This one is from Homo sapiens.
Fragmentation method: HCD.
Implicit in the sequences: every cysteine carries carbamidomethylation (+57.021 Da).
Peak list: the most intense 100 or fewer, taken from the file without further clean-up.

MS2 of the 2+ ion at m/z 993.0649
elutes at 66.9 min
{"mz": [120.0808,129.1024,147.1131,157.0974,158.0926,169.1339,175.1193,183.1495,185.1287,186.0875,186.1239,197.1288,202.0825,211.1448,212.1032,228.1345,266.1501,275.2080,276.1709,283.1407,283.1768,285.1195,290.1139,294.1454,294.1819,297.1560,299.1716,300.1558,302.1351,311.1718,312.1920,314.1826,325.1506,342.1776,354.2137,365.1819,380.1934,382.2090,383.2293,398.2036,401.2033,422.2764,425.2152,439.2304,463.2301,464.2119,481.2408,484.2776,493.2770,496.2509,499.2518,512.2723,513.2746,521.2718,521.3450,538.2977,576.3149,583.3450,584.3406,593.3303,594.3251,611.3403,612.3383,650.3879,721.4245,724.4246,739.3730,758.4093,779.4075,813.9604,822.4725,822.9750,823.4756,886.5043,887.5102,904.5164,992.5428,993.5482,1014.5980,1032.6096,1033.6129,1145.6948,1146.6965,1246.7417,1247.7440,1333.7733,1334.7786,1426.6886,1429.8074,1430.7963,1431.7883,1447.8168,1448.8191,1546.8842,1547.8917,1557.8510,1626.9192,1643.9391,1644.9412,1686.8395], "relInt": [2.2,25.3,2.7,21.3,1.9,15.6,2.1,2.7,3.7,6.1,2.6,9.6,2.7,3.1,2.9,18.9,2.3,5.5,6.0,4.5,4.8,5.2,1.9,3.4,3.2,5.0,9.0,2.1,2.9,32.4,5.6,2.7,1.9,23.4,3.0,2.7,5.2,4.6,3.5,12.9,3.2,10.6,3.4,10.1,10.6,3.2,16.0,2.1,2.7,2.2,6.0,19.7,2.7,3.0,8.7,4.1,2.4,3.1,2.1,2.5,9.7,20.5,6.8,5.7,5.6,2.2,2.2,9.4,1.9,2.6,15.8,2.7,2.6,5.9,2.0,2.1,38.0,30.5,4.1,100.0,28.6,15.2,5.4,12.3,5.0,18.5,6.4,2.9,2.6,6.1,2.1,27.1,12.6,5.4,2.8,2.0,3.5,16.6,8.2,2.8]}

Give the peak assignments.
147.1131 -> y1 +K, 275.2080 -> y2 +K, 422.2764 -> y3 +F, 521.3450 -> y4 +V, 650.3879 -> y5 +E, 721.4245 -> y6 +A, 822.4725 -> y7 +T, 1032.6096 -> y9 +PI, 1145.6948 -> y10 +I, 1246.7417 -> y11 +T, 1333.7733 -> y12 +S, 1447.8168 -> y13 +N, 1546.8842 -> y14 +V, 1643.9391 -> y15 +P, 157.0974 -> b1 +[Carbamyl]-I, 228.1345 -> b2 +A, 342.1776 -> b3 +N, 439.2304 -> b4 +P, 538.2977 -> b5 +V, 739.3730 -> b7 +NS, 1014.5980 -> y9-H2O, 1429.8074 -> y13-H2O, 1430.7963 -> y13-NH3, 1626.9192 -> y15-NH3, 813.9604 -> y15-NH3++, 325.1506 -> b3-NH3, 521.2718 -> b5-NH3, 129.1024 -> a1, 314.1826 -> a3, 158.0926 -> int(AN-CO), 169.1339 -> int(PV-CO), 183.1495 -> int(IP-CO), 186.0875 -> int(AN), 197.1288 -> int(PV), 202.0825 -> int(NS), 211.1448 -> int(IP), 212.1032 -> int(NP), 276.1709 -> int(FK), 283.1407 -> int(ANP), 294.1819 -> int(TIP-H2O), 300.1558 -> int(AEV), 302.1351 -> int(TAE), 311.1718 -> int(NPV), 312.1920 -> int(TIP), 382.2090 -> int(ANPV), 383.2293 -> int(PITA), 398.2036 -> int(PVNS), 401.2033 -> int(TAEV), 425.2152 -> int(NPVN), 499.2518 -> int(PVNST), 512.2723 -> int(PITAE), 611.3403 -> int(PITAEV), 612.3383 -> int(PVNSTI), 120.0808 -> F immonium, 513.2746 -> int(PITAE) iso1, 823.4756 -> y7 iso1, 1033.6129 -> y9 iso1, 1146.6965 -> y10 iso1, 1247.7440 -> y11 iso1, 1334.7786 -> y12 iso1, 1431.7883 -> y13-NH3 iso1, 1448.8191 -> y13 iso1, 1547.8917 -> y14 iso1, 1644.9412 -> y15 iso1

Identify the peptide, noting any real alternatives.
[Carbamyl]-IANPVNSTIPITAEVFKK (secure, 99%)

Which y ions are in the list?
y1, y2, y3, y4, y5, y6, y7, y9, y10, y11, y12, y13, y14 and y15.